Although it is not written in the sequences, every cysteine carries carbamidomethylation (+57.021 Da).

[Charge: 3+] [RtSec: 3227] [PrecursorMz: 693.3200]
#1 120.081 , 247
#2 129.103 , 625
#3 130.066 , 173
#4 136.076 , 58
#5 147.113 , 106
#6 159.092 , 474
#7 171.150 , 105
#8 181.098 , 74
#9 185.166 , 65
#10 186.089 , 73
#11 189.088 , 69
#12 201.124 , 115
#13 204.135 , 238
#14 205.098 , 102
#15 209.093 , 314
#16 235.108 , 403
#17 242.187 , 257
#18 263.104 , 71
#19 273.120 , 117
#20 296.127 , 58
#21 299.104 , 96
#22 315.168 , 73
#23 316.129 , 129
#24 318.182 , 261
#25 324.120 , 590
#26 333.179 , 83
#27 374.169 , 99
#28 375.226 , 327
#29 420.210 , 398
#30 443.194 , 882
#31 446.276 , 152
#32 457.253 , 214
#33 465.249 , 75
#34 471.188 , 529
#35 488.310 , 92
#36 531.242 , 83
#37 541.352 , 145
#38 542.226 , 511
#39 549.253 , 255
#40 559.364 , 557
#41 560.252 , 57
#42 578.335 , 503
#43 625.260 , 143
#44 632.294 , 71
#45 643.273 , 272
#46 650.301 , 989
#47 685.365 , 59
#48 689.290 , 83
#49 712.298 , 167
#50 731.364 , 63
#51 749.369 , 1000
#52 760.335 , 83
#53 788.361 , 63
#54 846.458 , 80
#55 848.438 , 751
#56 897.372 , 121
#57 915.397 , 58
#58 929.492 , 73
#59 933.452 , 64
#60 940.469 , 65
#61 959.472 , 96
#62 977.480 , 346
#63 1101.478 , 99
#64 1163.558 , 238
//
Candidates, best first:
- [Gln->pyro-Glu]-QPDFATSGQWEVVTESEGK: 0.99
PTMs: cyclisation to pyroglutamate on the N-terminus; Formula: C91H132N22O34; Calculated monoisotopic mass: 2076.9276 Da; Cleavages seen: 15 of 18; Protein: Flavin-containing monooxygenase 5 (FMO5, P49326); Residues: 117-135; Precursor neutral mass: 2076.938 Da; Residues the ladder does not order: Q1-P2, S7-Q9
Matched peaks: y1 +K at 147.113, y2 +G at 204.135, y3 +E at 333.179, y4 +S at 420.210, y5 +E at 549.253, y6 +T at 650.301, y7 +V at 749.369, y8 +V at 848.438, y9 +E at 977.480, y10 +W at 1163.558, b2 +[Gln->pyro-Glu]-QP at 209.093, b3 +D at 324.120, b4 +F at 471.188, b5 +A at 542.226, b6 +T at 643.273, y1-H2O at 129.103, y3-H2O at 315.168, y5-H2O at 531.242, y6-H2O at 632.294, y7-H2O at 731.364, y9-H2O at 959.472, b6-H2O at 625.260, b7-H2O at 712.298, b9-H2O at 897.372, a2 at 181.098, a3 at 296.127, a4 at 443.194, internal GQ at 186.089, internal TS at 189.088, internal VT at 201.124, internal DF-CO at 235.108, internal DF at 263.104, internal SGQ at 273.120, internal WE at 316.129, internal TSGQ at 374.169, imm. F at 120.081, imm. W at 159.092

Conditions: organism=Homo sapiens. Protease used: trypsin. Fragmentation by HCD.